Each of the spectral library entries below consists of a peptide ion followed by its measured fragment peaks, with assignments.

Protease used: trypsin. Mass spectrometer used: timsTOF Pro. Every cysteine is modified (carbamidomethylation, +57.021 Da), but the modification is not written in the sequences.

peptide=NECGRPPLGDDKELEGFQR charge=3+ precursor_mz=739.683
(507.264 44) "y4"
(561.279 23) "y9++"
(600.221 13) "b5-NH3"
(617.242 41) "b5"
(636.311 79) "y5"
(658.656 24) "y17+++"
(659.323 14)
(699.322 18)
(705.343 15)
(712.333 15)
(726.318 19) "b13-NH3++"
(728.338 21)
(728.994 14)
(749.392 110) "y6"
(878.434 78) "y7"
(968.429 29)
(981.457 18) "b9"
(1006.529 60) "y8"
(1052.494 29)
(1096.476 19) "b10"
(1096.514 23)
(1122.566 30)
(1211.507 23) "b11"
(1467.658 145)
(1553.740 27) "a14"
(1565.705 28)
(1581.724 21) "b14"
(1600.797 60) "y14"
(1814.914 46)
(1955.931 23) "y17-H2O"
(1973.940 178) "y17"
(2084.988 36) "y18-H2O"
(2102.999 43) "y18"
(2112.971 104)
(2173.014 18)
(2174.091 14)
(2180.987 40)
(2199.010 171)
(2215.174 31)
(2217.032 1000) "parent"
Match probability: 99%

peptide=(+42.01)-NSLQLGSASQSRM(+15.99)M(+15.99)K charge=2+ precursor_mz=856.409
(294.146 44) "y2"
(339.167 76) "b3-H2O"
(356.192 57)
(357.174 101) "b3"
(374.205 26)
(450.199 28) "y7++"
(467.221 64) "b4-H2O"
(472.231 137)
(485.233 229) "b4"
(550.264 53)
(556.308 27)
(559.263 117)
(566.271 108)
(566.292 161)
(584.305 203)
(638.316 64) "b6-NH3"
(655.342 67) "b6"
(717.354 31)
(722.328 46)
(724.359 27) "b7-H2O"
(725.344 70) "b7-NH3"
(752.332 36)
(798.373 49)
(823.374 182)
(839.380 51)
(922.443 47)
(970.446 89) "y8"
(972.444 27)
(982.405 44)
(1057.473 379) "y9"
(1128.514 678)
(1227.581 379) "y11"
(1337.610 130) "y12-H2O"
(1355.645 162) "y12"
(1468.719 141) "y13"
(1582.763 62)
(1676.776 108)
(1693.796 342)
(1711.810 1000) "parent"
(2552.088 91)
Match probability: 99%